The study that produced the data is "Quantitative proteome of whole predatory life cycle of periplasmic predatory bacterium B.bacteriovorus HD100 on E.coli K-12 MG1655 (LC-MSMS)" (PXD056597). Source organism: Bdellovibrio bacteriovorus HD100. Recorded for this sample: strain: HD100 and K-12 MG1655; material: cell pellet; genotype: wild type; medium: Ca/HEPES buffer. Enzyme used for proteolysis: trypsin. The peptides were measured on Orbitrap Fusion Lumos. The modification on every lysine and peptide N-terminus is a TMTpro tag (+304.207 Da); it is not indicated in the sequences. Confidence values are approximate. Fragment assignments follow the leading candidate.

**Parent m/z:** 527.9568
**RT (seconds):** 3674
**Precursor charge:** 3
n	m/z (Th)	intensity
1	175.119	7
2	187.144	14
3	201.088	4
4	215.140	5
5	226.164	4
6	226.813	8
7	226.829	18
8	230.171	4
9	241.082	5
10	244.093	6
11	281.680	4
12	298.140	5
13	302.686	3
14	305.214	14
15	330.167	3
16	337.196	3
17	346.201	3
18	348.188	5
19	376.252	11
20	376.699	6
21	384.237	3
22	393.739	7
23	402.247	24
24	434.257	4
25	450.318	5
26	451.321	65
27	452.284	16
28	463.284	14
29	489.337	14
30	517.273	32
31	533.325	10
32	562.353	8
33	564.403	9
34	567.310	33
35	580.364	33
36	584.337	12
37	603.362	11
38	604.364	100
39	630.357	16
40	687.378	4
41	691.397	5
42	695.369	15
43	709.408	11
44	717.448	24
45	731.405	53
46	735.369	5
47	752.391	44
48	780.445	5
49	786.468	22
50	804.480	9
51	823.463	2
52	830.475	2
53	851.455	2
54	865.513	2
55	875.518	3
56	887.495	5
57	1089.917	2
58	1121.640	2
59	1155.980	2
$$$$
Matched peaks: 175.119: y1+, 402.247: y3+, 517.273: y4+, 630.357: y5+, 731.405: y6+, 830.475: y7+, 887.495: y8+, 452.284: b1+, 567.310: b2+, 695.369: b3+, 752.391: b4+, 851.455: b5+, 384.237: y3-H2O+, 735.369: b4-NH3+, 823.463: a5+, 330.167: TID internal, 305.214: tag ion
Call: FDQGVTIDQVR
Est. probability: 99%
Modifications: only the fixed ones; Molecular formula: C63[13C]7H113N17[15N]2O22; Theoretical neutral mass: 1580.8483 Da; Mass error: +0.2 ppm; Matched intensity: 36%; Bond coverage: 9 of 10; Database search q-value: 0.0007; Protein: Protein-export membrane protein SecF (secF, Q6MKZ3); Position in protein: 57-67; Species: Bdellovibrio bacteriovorus; Stretches of unproven order: Q9-V10
Looks chimeric with: ALDLSAEEK, 3+, precursor 528.64. Ions: 451.321: y1+, 489.337: b2+, 580.364: y2+, 604.364: b3+, 709.408: y3+, 717.448: b4+, 780.445: y4+, 804.480: b5+, 875.518: b6+